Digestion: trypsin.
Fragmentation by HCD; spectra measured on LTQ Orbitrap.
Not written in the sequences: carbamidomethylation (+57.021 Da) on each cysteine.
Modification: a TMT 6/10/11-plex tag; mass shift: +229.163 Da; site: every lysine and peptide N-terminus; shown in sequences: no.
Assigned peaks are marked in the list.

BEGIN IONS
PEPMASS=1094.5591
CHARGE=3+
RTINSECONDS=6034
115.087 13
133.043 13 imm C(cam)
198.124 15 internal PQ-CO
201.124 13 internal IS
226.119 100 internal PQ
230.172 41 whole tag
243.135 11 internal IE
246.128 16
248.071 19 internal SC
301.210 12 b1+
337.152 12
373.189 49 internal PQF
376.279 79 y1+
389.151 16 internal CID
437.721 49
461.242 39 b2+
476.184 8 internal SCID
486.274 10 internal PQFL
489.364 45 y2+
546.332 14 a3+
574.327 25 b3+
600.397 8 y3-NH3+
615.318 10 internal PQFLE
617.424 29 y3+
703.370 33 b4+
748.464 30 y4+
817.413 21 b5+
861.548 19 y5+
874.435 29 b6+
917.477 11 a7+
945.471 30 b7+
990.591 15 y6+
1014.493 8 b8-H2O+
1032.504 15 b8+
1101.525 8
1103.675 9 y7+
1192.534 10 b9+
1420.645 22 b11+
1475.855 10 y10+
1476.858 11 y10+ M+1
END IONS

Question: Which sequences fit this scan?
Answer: {"ACIENGASCIDISGEPQFLELMQLK": "99%"}

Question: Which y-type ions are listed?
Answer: y1, y2, y3, y4, y5, y6, y7 and y10.

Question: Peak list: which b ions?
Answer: b1, b2, b3, b4, b5, b6, b7, b8, b9 and b11.

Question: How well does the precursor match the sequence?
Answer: The calculated m/z is 1094.5589, so the error is +0.2 ppm.

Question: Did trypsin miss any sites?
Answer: None were missed.